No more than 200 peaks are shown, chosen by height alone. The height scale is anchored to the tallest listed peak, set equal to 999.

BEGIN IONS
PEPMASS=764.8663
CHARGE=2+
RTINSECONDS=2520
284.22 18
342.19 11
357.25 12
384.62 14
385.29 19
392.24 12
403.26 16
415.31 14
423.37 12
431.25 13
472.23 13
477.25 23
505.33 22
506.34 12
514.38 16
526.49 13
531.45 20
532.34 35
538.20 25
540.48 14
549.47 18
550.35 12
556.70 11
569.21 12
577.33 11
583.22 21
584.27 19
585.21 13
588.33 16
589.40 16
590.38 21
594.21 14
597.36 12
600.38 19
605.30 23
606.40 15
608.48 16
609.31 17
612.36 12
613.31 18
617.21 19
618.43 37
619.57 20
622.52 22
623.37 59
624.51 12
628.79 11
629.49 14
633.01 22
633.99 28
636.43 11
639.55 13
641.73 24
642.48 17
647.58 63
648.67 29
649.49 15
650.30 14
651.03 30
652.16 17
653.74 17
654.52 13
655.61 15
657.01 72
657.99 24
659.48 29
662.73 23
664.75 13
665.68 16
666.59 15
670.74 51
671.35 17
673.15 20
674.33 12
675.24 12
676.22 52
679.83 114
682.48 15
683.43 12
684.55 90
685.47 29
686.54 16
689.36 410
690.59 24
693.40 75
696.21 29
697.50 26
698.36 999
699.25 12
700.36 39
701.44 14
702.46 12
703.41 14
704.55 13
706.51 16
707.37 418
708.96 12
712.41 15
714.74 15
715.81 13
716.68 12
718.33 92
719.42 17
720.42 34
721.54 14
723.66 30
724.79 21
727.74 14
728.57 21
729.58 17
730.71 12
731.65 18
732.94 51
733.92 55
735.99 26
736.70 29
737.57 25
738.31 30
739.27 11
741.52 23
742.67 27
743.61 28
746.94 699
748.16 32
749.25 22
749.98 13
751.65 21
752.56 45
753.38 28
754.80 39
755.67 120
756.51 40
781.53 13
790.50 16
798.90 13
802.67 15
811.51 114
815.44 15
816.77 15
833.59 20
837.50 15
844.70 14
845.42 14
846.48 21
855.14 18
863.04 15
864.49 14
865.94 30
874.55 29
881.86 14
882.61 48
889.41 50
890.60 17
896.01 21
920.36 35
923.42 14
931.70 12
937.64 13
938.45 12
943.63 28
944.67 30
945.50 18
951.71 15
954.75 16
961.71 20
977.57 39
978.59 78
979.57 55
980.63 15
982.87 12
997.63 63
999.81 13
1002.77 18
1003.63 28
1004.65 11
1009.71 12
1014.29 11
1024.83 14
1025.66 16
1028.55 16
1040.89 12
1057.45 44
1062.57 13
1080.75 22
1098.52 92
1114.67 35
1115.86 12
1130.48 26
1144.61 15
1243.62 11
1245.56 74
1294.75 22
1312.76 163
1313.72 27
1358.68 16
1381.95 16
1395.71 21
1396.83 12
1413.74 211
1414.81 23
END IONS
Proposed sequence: AVIFTDADSHGPTTP (99%)
Chemical formula: C67H101N17O24
Monoisotopic mass: 1527.7205 Da
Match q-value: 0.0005
Measured neutral mass: 1527.718 Da
Matched peaks:
m/z 811.51: y8
m/z 882.61: y9
m/z 997.63: y10
m/z 1098.52: y11
m/z 1245.56: y12
m/z 679.83: y13^2+
m/z 532.34: b5
m/z 647.58: b6
m/z 718.33: b7
m/z 833.59: b8
m/z 1057.45: b10
m/z 1114.67: b11
m/z 1312.76: b13
m/z 1413.74: b14
m/z 707.37: b14^2+
m/z 1294.75: b13-18
m/z 1395.71: b14-18
m/z 698.36: b14-18^2+
m/z 755.67: precursor-18^2+
m/z 648.67: b6 iso1
m/z 719.42: b7 iso1
m/z 1115.86: b11 iso1
m/z 1313.72: b13 iso1
m/z 1396.83: b14-18 iso1
m/z 1414.81: b14 iso1

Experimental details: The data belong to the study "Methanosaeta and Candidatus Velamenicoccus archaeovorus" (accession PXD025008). Conditions of this sample: run type: fraction series; organism: Methanosaeta and Candidatus Velamenicoccus archaeovorus (enrichment culture); material: cells; medium: methanogenic medium with limonene as carbon source; fraction: gel slice 10. Proteins were cut into peptides with trypsin. The fragmentation method was CID, and the measurements were made on LTQ Orbitrap Velos. Fragments were measured at unit resolution, so match them within 0.5 m/z.